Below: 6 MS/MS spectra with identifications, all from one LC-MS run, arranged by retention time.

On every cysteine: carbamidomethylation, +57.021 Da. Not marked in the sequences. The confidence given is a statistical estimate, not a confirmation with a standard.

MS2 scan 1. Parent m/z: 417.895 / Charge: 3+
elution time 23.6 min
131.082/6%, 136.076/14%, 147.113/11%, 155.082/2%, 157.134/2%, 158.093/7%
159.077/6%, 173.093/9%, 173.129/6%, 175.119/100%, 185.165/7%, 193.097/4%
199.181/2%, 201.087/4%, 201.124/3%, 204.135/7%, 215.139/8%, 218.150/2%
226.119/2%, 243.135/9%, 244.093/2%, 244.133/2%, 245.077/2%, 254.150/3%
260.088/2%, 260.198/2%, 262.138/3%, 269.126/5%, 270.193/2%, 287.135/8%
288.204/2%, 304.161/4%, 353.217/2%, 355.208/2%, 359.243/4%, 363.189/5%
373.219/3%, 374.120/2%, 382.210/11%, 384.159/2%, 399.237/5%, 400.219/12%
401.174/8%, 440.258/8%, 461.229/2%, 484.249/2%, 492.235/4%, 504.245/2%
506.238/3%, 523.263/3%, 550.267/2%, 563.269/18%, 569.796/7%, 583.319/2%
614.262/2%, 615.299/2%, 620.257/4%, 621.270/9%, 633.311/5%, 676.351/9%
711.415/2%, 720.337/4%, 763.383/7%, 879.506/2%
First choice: ISGDPAKVEHAK
Chance of being right: 90%
PTMs: none
Formula: C54H90N16O18
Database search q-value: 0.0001
Fragment assignments: 147.113: y1, 440.258: y8 2+, 569.796: y11 2+, 173.129: a2, 201.124: b2, 711.415: y6, 218.150: y2, 879.506: y8, 583.319: y5, 355.208: y3, 484.249: y4

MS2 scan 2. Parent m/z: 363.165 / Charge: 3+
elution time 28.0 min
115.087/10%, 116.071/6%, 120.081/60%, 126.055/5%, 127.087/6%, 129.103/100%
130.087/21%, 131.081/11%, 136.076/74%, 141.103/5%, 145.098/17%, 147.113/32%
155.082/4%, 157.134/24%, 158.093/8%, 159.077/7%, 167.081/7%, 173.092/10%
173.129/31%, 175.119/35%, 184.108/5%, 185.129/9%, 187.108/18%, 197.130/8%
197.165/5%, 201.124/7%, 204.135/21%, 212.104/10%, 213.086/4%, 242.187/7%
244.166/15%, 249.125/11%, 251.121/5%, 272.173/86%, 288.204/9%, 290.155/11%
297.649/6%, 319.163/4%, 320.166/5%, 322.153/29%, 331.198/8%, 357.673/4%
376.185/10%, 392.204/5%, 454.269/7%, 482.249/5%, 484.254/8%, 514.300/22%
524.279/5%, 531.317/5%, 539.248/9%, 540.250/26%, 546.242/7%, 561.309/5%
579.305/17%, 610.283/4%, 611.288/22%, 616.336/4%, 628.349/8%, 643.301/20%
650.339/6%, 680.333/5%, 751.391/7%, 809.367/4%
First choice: MFEEEM[Oxidation]KK
Chance of being right: 90%
PTMs: oxidation on M6
Formula: C46H74N10O16S2
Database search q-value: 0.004
Fragment assignments: 129.103: y1-H2O, 120.081: imm F, 147.113: y1, 130.087: y1-NH3, 680.333: y5, 251.121: a2, 809.367: y6

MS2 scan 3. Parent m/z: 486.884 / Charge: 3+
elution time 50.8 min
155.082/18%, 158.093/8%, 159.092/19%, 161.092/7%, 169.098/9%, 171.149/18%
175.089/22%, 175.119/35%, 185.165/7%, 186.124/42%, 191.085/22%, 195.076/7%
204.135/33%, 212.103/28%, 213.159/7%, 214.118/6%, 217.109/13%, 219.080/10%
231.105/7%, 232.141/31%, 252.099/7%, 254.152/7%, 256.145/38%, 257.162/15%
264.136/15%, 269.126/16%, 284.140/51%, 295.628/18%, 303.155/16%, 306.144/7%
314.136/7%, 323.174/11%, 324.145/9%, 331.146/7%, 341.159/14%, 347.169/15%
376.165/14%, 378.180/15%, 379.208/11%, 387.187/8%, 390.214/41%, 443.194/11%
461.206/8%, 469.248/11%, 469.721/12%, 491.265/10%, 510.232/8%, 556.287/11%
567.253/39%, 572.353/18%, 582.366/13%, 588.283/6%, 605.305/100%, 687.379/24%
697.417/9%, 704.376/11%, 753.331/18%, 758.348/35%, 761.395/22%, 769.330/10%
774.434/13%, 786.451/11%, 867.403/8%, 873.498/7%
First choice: HWHEACFLCAK
Chance of being right: 90%
PTMs: only the fixed ones
Formula: C65H91N19O16S2
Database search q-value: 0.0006
Fragment assignments: 159.092: imm W, 295.628: b4 2+, 378.180: y3, 443.194: b3-H2O, 491.265: y4, 324.145: b2, 461.206: b3, 331.146: b5 2+, 231.105: b3 2+

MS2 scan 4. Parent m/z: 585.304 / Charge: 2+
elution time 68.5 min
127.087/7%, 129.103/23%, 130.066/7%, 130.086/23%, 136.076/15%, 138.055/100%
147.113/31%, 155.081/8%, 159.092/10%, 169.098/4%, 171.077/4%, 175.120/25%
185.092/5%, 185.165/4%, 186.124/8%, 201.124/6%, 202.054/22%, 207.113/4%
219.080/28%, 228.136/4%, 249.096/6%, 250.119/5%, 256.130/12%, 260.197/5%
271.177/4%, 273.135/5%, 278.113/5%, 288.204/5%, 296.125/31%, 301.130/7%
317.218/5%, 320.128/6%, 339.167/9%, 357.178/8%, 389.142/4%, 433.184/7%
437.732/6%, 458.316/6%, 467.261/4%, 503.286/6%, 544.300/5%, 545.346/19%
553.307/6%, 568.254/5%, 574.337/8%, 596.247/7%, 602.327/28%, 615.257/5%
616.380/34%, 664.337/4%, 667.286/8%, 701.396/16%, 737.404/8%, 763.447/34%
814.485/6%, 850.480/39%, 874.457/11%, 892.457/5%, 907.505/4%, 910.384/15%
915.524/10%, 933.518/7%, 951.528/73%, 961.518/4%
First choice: AM[Oxidation]TSFASGIIR
Chance of being right: 99%
PTMs: oxidation on M2
Formula: C50H84N14O16S
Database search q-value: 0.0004
Fragment assignments: 951.528: y9, 850.480: y8, 763.447: y7, 616.380: y6, 219.080: b2, 175.120: y1, 545.346: y5, 256.130: b3-CH4SO, 155.081: b2-CH4SO, 933.518: y9-H2O, 553.307: parent-CH4SO 2+, 320.128: b3, 288.204: y2, 271.177: y2-NH3, 467.261: y9-H2O 2+

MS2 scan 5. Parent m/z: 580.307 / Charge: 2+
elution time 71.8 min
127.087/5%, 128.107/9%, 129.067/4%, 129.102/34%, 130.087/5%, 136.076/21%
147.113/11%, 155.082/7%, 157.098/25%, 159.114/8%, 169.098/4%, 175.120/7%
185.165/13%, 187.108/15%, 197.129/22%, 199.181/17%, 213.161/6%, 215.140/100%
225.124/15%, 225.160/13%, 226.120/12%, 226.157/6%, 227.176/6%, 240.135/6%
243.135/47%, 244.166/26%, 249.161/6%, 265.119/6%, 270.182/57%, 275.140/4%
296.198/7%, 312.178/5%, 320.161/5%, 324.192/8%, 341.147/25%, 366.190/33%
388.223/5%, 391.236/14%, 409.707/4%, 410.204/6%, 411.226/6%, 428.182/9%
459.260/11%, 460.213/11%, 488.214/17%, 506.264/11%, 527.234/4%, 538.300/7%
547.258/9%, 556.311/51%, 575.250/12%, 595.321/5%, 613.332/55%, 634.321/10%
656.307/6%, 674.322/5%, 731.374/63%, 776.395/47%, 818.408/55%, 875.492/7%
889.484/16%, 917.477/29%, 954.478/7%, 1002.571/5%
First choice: ELVSPQDFPK
Chance of being right: 90%
PTMs: none
Formula: C53H82N12O17
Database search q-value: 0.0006
Fragment assignments: 215.140: a2, 731.374: y6, 818.408: y7, 243.135: b2, 129.102: y1-H2O, 366.190: y6 2+, 917.477: y8, 244.166: y2, 341.147: int PQD, 488.214: int PQDF, 225.124: b2-H2O, 187.108: int VS, 391.236: y3, 185.165: int LV-CO, 226.120: int PQ, 147.113: y1, 506.264: y4, 634.321: y5, 428.182: int SPQD, 159.114: int VS-CO, 324.192: b3-H2O, 411.226: b4-H2O, 213.161: int LV, 226.157: y2-H2O, 130.087: y1-NH3, 409.707: y7 2+, 169.098: int VS-H2O

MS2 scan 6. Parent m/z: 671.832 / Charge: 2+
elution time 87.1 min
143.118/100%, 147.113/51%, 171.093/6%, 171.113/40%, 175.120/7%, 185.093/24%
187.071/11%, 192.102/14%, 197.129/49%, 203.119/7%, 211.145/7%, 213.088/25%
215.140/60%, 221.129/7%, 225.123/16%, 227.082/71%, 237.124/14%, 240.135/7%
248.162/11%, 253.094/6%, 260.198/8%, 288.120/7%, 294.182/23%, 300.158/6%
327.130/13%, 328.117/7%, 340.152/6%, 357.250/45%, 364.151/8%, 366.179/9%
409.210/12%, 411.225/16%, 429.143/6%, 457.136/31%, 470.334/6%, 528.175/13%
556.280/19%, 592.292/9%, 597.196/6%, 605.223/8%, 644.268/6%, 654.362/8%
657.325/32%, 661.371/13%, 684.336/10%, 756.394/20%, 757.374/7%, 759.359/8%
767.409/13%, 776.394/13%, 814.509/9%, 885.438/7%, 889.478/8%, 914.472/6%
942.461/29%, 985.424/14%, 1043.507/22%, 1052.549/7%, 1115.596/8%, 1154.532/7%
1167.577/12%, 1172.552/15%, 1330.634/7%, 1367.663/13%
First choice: GIETGEVTFDFK
Chance of being right: 99%
PTMs: none
Formula: C61H91N13O21
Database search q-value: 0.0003
Fragment assignments: 143.118: a2, 147.113: y1, 171.113: b2, 657.325: y5, 942.461: y8, 294.182: y2, 1043.507: y9, 756.394: y6, 556.280: y4, 1172.552: y10, 409.210: y3, 364.151: int TFD, 885.438: y7, 288.120: int ETG, 1154.532: y10-H2O, 300.158: b3
Probable co-eluting peptide: EIDPDNYDYLDHIYTK, 3+, precursor 671.97. Ions: 248.162: y2, 411.225: y3, 661.371: y5, 776.394: y6, 889.478: y7, 1052.549: y8, 1167.577: y9, 1330.634: y10

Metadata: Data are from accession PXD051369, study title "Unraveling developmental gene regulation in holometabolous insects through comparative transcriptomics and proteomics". The sample under study is from Bombyx mori. Cleaved with trypsin. Mass spectrometer Orbitrap Exploris 480, fragmentation HCD.